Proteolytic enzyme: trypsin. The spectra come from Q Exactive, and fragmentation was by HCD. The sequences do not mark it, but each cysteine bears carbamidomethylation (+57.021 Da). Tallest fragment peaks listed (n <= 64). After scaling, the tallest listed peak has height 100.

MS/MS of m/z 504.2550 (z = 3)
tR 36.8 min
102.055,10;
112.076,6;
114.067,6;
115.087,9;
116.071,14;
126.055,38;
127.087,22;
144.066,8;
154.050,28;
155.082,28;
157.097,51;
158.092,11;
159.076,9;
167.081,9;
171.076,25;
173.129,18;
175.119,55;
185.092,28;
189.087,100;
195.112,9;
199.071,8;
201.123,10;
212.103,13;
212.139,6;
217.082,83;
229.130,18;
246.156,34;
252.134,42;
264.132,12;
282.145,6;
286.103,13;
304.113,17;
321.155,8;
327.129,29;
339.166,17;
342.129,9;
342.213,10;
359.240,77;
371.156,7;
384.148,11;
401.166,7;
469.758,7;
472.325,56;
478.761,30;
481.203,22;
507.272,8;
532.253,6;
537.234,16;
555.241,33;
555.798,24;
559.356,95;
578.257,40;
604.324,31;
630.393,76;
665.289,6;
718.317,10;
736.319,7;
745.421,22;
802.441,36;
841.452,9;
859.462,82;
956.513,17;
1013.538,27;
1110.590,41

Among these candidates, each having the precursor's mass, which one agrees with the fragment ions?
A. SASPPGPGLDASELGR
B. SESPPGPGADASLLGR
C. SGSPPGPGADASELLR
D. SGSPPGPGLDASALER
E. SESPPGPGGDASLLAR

E
b and y ion matches: 2 for A, 14 for B, 1 for C, 1 for D and 20 for E.

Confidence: 0.99
Labelled peaks:
- 175.119: y1+
- 246.156: y2+
- 359.240: y3+
- 472.325: y4+
- 559.356: y5+
- 630.393: y6+
- 745.421: y7+
- 802.441: y8+
- 859.462: y9+
- 956.513: y10+
- 478.761: y10++
- 1013.538: y11+
- 507.272: y11++
- 1110.590: y12+
- 555.798: y12++
- 604.324: y13++
- 217.082: b2+
- 304.113: b3+
- 401.166: b4+
- 555.241: b6+
- 158.092: y1-NH3+
- 229.130: y2-NH3+
- 342.213: y3-NH3+
- 841.452: y9-H2O+
- 469.758: y10-H2O++
- 199.071: b2-H2O+
- 286.103: b3-H2O+
- 537.234: b6-H2O+
- 189.087: a2+
- 127.087: internal-PG-CO
- 155.082: internal-PG
- 157.097: internal-SP-CO
- 159.076: internal-AS
- 167.081: internal-SP-H2O
- 173.129: internal-SL-CO
- 185.092: internal-SP
- 195.112: internal-PP
- 201.123: internal-SL
- 212.103: internal-GPG
- 252.134: internal-PPG
- 264.132: internal-SPP-H2O
- 282.145: internal-SPP
- 327.129: internal-PGGD
- 339.166: internal-SPPG
- 481.203: internal-PGPGGD
- 102.055: imm. E